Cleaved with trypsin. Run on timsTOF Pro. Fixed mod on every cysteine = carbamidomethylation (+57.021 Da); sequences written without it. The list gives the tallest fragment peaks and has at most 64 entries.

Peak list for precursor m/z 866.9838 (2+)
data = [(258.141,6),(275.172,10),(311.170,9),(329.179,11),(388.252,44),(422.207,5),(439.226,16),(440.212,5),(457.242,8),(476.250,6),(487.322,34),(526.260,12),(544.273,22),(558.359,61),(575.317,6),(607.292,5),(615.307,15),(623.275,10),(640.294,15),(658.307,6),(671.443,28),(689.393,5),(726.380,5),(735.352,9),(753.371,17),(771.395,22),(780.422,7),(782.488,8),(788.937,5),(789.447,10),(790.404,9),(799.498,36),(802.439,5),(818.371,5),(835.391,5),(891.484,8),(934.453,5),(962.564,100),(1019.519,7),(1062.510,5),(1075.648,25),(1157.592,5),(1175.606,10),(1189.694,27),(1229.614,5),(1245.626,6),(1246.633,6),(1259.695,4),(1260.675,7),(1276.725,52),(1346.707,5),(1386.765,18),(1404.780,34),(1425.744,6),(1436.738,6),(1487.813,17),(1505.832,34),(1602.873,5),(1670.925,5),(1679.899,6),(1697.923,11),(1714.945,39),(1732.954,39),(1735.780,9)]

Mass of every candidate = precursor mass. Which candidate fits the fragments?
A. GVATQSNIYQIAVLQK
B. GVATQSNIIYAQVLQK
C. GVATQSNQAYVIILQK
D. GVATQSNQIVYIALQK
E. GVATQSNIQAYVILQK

Option A: GVATQSNIYQIAVLQK. b and y ions that find a matching peak: 22 for A, 16 for B, 12 for C, 12 for D and 14 for E.

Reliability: 0.99
Fragment ions:
y_2-NH3 258.14
y_2 275.17
b_4-H2O 311.17
b_4 329.18
y_3 388.25
b_5-H2O 439.23
b_5-NH3 440.21
b_5 457.24
int(YQIA) 476.25
y_4 487.32
b_6-H2O 526.26
b_6 544.27
y_5 558.36
b_7-H2O 640.29
b_7 658.31
y_6 671.44
b_8 771.40
y_14-NH3^2 780.42
y_7-NH3 782.49
y_14^2 788.94
y_7 799.50
b_9 934.45
y_8 962.56
b_10 1062.51
y_9 1075.65
b_11-H2O 1157.59
b_11 1175.61
y_10 1189.69
b_12-NH3 1229.61
b_12 1246.63
y_11-NH3 1259.70
y_11 1276.73
y_12-H2O 1386.77
y_12 1404.78
y_13-H2O 1487.81
y_13 1505.83
prec 1732.95